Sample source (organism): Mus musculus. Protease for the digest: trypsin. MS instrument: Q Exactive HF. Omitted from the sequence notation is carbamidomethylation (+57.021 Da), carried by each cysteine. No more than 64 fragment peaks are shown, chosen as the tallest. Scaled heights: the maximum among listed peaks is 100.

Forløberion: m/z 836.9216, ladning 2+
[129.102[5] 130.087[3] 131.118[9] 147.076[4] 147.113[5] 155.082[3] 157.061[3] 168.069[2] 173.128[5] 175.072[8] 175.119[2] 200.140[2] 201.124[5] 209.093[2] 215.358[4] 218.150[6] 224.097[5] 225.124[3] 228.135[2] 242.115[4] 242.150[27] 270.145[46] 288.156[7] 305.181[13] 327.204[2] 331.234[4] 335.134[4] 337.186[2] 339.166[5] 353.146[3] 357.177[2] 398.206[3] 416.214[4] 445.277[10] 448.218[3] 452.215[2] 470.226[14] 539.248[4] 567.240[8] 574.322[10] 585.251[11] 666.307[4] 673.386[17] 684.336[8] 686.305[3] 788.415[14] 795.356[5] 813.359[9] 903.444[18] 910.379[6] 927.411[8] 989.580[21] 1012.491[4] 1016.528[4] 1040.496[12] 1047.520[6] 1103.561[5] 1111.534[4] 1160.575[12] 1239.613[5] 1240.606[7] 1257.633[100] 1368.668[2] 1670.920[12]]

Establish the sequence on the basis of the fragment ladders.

At charge 2+, a precursor m/z of 836.9216 gives a neutral mass of 1671.829 Da.

From the C-terminus, the y series, with water plus one proton (19.018) as its origin:
y1 147.113: +128.095 = K
y2 218.150: +71.037 = A
y3 331.234: +113.084 = L/I
y4 445.277: +114.043 = N
y5 574.322: +129.045 = E
y6 673.386: +99.064 = V
y7 788.415: +115.029 = D
y8 903.444: +115.029 = D
y9 1016.528: +113.084 = L/I
y10 1103.561: +87.033 = S
y11 1160.575: +57.014 = G
y12 1257.633: +97.058 = P
Final y -> MH+: 415.20 = an unresolved gap

b-ion ladder, read starting at the N-terminus, from a single proton (1.007):
b2 175.072: +174.065 = perhaps S + S
b3 288.156: +113.084 = L/I
b4 416.214: +128.058 = Q

What the steps support is <174.065>LQPGSLDDVENLAK; they leave the rest open. Read L as L or I.

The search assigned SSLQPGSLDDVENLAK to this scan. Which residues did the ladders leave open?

The gap of 174.065 is SS, calculated 174.064.
Its calculated mass is 1671.832 Da, and the precursor gives 1671.829.

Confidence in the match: 99%
Identified fragments: 129.102 is y1-H2O, 130.087 is y1-NH3, 147.076 is a2, 147.113 is y1, 155.082 is int(PG), 157.061 is b2-H2O, 175.072 is b2, 200.140 is y2-H2O, 201.124 is y2-NH3, 218.150 is y2, 228.135 is int(NL), 242.115 is int(PGS), 242.150 is int(LQ), 270.145 is b3-H2O, 288.156 is b3, 331.234 is y3, 339.166 is int(ENL-H2O), 357.177 is int(ENL), 398.206 is b4-H2O, 416.214 is b4, 445.277 is y4, 470.226 is int(PGSLD), 574.322 is y5, 585.251 is int(PGSLDD), 673.386 is y6, 788.415 is y7, 903.444 is y8, 1016.528 is y9, 1103.561 is y10, 1160.575 is y11, 1239.613 is y12-H2O, 1240.606 is y12-NH3, 1257.633 is y12, 1368.668 is y13-NH3